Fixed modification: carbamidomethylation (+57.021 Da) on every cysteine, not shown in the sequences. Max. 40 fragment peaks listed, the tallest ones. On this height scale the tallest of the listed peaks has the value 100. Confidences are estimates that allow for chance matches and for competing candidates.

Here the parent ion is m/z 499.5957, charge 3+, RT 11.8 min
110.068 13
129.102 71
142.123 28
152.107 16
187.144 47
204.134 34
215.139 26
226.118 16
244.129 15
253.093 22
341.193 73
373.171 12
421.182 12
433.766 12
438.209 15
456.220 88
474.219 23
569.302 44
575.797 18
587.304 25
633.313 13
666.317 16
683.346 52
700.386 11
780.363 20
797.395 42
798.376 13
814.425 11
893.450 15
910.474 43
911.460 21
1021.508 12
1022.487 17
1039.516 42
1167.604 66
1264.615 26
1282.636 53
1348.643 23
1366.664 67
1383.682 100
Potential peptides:
1. LTDKELNNIDHGK (very strong, 99%)
Modifications: none
Precursor mass error: +1.5 ppm
Share of listed intensity explained: 88%
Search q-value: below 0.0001
Protein match: MIF4G domain-containing protein (SMACR_02142, A0A8S8ZRA9)
Position in protein: 625-637
Measured neutral mass: 1495.765 Da
Order taken from the database: G12-K13
Identified fragments: y1-18 = 129.102 | a2 = 187.144 | y2 = 204.134 | b2 = 215.139 | int. DK = 244.129 | int. DH = 253.093 | y3 = 341.193 | int. DKE = 373.171 | y4-18 = 438.209 | y4 = 456.220 | int. TDKE = 474.219 | y5 = 569.302 | y10-17(2+) = 575.797 | b5 = 587.304 | y11-17(2+) = 633.313 | y6-17 = 666.317 | y6 = 683.346 | b6 = 700.386 | y7-17 = 780.363 | y7 = 797.395 | b7 = 814.425 | y8-17 = 893.450 | y8 = 910.474 | y9-18 = 1021.508 | y9-17 = 1022.487 | y9 = 1039.516 | y10 = 1167.604 | y11-18 = 1264.615 | y11 = 1282.636 | y12-17 = 1366.664 | y12 = 1383.682

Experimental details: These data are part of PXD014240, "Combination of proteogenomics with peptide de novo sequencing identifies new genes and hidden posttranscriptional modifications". Biological source: Sordaria macrospora. Experimental condition: strain: R19027 (wild type); genotype: wild type; genome: PRJNA391581; material: mycelium; time: 7 days; medium: BMM liquid medium; method: trypsin digestion, pH 8. Enzymatic digestion was performed using trypsin.